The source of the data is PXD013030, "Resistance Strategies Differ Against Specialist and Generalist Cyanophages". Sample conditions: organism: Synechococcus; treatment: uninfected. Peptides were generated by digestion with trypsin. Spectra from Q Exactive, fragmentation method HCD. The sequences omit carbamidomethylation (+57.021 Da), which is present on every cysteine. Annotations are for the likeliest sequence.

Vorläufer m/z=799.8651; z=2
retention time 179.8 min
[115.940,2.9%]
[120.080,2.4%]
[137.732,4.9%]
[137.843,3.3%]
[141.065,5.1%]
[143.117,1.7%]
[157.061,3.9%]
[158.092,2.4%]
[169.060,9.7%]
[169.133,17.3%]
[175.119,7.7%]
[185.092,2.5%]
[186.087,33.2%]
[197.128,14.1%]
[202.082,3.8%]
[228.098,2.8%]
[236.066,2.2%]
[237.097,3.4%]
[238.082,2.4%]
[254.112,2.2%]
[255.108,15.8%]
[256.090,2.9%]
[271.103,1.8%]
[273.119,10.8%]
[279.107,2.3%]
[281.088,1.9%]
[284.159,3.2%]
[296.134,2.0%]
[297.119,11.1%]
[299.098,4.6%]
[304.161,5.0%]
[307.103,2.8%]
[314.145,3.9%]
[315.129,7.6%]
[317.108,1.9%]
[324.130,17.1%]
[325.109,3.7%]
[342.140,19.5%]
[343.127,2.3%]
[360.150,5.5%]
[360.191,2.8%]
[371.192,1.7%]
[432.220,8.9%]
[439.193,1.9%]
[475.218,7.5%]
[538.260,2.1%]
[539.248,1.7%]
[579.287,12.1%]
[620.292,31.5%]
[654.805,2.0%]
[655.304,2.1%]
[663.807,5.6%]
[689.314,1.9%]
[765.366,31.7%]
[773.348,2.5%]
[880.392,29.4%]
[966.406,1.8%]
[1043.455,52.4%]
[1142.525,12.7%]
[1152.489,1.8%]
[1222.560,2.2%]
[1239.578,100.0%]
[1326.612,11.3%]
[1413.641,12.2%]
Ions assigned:
175.119	y1
304.161	y2
432.220	y3
579.287	y4
765.366	y5
880.392	y6
1043.455	y7
1142.525	y8
1239.578	y9
620.292	y9²⁺
1326.612	y10
663.807	y10²⁺
1413.641	y11
186.087	b2
273.119	b3
360.150	b4
1222.560	y9-NH3
654.805	y10-H2O²⁺
169.060	b2-NH3
255.108	b3-H2O
256.090	b3-NH3
342.140	b4-H2O
343.127	b4-NH3
439.193	b5-H2O
538.260	b6-H2O
539.248	b6-NH3
158.092	a2
169.133	PV-CO internal
185.092	SP internal
197.128	PV internal
202.082	NS internal
284.159	SPV internal
360.191	PVY internal
371.192	SSPV internal
475.218	PVYD internal
120.080	imm F
655.304	y10-H2O²⁺ M+1
Peptide: ANSSPVYDWFQER
P(correct): 99%
Alternative assignments: none close
Modifications: none | Elemental formula: C72H99N19O23 | Precursor mass error: -0.3 ppm | Explained intensity: 83% | Stretches of unproven order: A1-N2